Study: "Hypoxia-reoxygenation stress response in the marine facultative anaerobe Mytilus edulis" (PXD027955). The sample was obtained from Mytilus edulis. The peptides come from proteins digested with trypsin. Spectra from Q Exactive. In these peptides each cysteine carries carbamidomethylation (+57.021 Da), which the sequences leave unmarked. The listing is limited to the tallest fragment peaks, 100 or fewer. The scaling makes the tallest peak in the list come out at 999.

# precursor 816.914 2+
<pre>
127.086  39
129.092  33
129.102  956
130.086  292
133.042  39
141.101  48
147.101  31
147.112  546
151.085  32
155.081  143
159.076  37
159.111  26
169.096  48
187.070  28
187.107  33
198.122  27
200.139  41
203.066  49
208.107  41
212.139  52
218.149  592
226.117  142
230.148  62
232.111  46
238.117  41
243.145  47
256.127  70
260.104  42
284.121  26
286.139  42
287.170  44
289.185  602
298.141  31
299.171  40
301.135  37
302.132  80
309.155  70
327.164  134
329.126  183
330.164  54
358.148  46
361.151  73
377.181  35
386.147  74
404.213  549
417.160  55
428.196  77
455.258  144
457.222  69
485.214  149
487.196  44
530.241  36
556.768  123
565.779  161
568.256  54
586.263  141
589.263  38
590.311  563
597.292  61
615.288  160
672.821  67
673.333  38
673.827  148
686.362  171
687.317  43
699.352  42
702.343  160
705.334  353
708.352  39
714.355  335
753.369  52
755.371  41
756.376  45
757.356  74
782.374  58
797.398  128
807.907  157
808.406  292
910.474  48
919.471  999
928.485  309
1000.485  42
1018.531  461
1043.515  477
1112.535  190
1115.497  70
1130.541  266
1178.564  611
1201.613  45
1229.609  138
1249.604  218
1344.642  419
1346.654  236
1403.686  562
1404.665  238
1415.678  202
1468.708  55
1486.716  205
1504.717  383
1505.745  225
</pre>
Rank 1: KTGPACVTLDSVDAAK
How sure: secure, 99%
Mods: only the fixed ones
Chemical formula: C68H117N19O25S
Calculated monoisotopic mass: 1631.8189 Da
Explained intensity: 88%
Bonds covered: 14 of 15
Protein: Protein disulfide-isomerase (MEDL_49254, A0A8S3TYR7)
Protein positions: 128-143
Species: Mytilus edulis
Precursor neutral mass: 1631.813 Da
Residues whose order the peaks leave open: T8-L9
Matched peaks: internal GP-CO = 127.09, y1-H2O = 129.10, y1-NH3 = 130.09, imm(C(cam)) = 133.04, internal PA-CO = 141.10, y1 = 147.11, internal GP = 155.08, internal TG = 159.08, internal SV-CO = 159.11, internal PA = 169.10, internal DA = 187.07, internal SV = 187.11, y2-H2O = 200.14, internal DS = 203.07, b2-H2O = 212.14, y2 = 218.15, internal GPA = 226.12, b2 = 230.15, internal CV-CO = 232.11, internal TGP-H2O = 238.12, internal TGP = 256.13, internal CV = 260.10, internal DSV-H2O = 284.12, internal VDA = 286.14, b3 = 287.17, y3 = 289.19, internal DSV = 302.13, internal TGPA = 327.16, internal PAC = 329.13, internal TLD = 330.16, internal CVT = 361.15, internal GPAC = 386.15, y4 = 404.21, internal DSVD = 417.16, internal PACV = 428.20, b5 = 455.26, b11-H2O 2+ = 556.77, b11 2+ = 565.78, y6 = 590.31, b6 = 615.29, b13 2+ = 672.82, y13 2+ = 673.83, a7 = 686.36, y7-H2O = 687.32, y14 2+ = 702.34, y7 = 705.33, b14 2+ = 708.35, b7 = 714.36, b8-H2O = 797.40, precursor-H2O 2+ = 807.91, precursor-NH3 2+ = 808.41, b9-H2O = 910.47, y9 = 919.47, b9 = 928.49, y10 = 1018.53, b10 = 1043.52, b11-H2O = 1112.54, b11 = 1130.54, y11 = 1178.56, a12 = 1201.61, b12 = 1229.61, y12 = 1249.60, b13 = 1344.64, y13 = 1346.65, y14 = 1403.69, b14 = 1415.68, b15-H2O = 1468.71, b15 = 1486.72, y15 = 1504.72